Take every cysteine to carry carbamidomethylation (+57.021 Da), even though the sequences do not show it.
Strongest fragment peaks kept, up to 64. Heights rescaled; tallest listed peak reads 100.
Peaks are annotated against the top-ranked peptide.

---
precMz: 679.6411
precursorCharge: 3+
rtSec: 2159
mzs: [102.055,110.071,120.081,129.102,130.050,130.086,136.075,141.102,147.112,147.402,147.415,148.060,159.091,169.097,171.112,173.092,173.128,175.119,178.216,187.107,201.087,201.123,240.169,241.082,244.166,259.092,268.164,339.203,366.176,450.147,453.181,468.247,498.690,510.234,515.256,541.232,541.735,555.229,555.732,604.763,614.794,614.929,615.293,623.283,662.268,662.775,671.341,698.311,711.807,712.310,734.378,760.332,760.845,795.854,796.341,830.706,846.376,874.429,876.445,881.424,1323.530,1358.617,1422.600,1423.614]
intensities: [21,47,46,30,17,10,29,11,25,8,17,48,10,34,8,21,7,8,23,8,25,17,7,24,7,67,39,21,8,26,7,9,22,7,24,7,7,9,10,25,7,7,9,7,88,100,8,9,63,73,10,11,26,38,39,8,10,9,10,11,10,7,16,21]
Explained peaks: y1+ +E = 148.060; y6+ = 615.293; b8++ = 498.690; b9++ +L = 555.229; b10++ +V = 604.763; b11+ +D = 1323.530; b11++ = 662.268; b12+ +V = 1422.600; b12++ = 711.807; b13++ +P = 760.332; b14++ +A = 795.854; y1-H2O+ = 130.050; y2-H2O+ = 259.092; b12-CH4SO+ = 1358.617; int(VPA) = 268.164; int(PAVA) = 339.203; int(PAVAE) = 468.247; immonium E = 102.055; immonium H = 110.071; b9++ isotope = 555.732; b11++ isotope = 662.775; b12++ isotope = 712.310; b12+ isotope = 1423.614
Top hit: HHEGVEM[+15.9949]CLVDVPAVAEE, probability 90%
Mods: oxidation on M7; Molecular formula: C85H133N23O31S2; Theoretical neutral mass: 2035.8979 Da; Mass error: +1.7 ppm; Intensity explained: 55%; Cleavages seen: 8 of 17; Neutral mass: 2035.901 Da; Termini: one end was not made by the enzyme; Order not shown by the fragments: H1-C8, V15-E17

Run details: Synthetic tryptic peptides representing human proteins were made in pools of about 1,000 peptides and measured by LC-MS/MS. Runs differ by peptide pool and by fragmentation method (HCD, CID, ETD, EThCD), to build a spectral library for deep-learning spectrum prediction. Sample conditions: run type: standard; material: synthetic tryptic peptide pool. Instrument: Orbitrap Fusion ETD (fragmentation by HCD). The sample consists of synthetic peptides.